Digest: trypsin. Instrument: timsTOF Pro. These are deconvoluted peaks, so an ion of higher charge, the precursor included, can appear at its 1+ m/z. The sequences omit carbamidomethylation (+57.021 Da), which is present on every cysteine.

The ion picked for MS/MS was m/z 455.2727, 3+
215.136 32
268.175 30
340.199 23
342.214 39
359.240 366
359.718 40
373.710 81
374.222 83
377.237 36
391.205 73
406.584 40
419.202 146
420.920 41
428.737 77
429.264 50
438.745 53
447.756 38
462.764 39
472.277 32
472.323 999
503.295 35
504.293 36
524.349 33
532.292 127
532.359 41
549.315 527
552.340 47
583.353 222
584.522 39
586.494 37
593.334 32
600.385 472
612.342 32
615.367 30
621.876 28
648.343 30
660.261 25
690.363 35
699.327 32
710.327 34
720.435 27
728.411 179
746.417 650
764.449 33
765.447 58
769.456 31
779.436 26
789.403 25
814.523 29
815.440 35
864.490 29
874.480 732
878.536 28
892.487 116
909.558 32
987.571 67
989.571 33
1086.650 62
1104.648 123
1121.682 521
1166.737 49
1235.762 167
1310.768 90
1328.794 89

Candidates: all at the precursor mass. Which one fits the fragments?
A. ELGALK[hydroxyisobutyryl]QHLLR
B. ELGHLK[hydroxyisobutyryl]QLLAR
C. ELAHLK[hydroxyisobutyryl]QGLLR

Select B (ELGHLK[hydroxyisobutyryl]QLLAR). Match counts for b and y ions: 1 for A, 7 for B and 1 for C.

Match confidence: 0.90
Explained peaks: y3 359.240 | y4 472.323 | y5 600.385 | y6 814.523 | y9 1121.682 | b7 892.487 | b8 2+ 503.295 | y3-NH3 342.214 | y5-NH3 583.353 | y9-NH3 1104.648 | b4-H2O 419.202 | b5-H2O 532.292 | b6-H2O 746.417 | b6-H2O 2+ 373.710 | b7-H2O 874.480 | b8-H2O 987.571 | a2 215.136 | a7 864.490